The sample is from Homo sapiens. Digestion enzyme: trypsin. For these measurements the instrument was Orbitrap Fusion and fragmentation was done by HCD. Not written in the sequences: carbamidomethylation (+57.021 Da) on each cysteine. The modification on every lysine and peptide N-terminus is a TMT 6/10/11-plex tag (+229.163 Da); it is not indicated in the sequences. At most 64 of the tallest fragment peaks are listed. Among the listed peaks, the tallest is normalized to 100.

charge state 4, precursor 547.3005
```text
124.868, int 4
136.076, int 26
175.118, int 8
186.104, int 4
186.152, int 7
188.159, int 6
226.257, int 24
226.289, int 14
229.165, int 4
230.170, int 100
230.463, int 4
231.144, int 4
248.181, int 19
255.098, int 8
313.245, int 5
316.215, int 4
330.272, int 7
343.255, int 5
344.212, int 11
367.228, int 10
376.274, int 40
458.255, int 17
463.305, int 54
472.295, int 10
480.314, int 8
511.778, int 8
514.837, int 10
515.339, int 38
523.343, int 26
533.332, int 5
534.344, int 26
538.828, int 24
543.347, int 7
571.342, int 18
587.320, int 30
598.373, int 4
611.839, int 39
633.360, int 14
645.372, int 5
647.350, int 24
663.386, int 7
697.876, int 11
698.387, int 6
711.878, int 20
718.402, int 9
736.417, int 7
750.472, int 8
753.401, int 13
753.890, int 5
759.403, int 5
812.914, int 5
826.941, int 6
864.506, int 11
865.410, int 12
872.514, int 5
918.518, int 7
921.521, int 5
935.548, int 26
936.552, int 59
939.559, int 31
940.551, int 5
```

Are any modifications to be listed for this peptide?
Modifications to report: none.

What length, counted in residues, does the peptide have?
Length: 13 residues.

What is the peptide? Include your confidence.
LEDYDKAETEASK
Conf.: 99%

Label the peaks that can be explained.
136.076 Y immonium; 230.170 cleaved tag; 343.255 b1; 376.274 y1; 463.305 y2; 472.295 b2; 534.344 y3; 587.320 b3; 611.839 b6++; 645.372 y4-H2O; 647.350 b7++; 663.386 y4; 711.878 b8++; 753.401 b9-H2O++; 753.890 b9-NH3++; 865.410 b5

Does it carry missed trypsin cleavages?
The count is 1, after K6.

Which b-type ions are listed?
b1, b2, b3, b5, b6, b7 and b8.

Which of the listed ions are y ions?
y1, y2, y3 and y4.

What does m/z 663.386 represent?
The ion y4 accounts for m/z 663.386: the last 4 residues (EASK), charge 1+.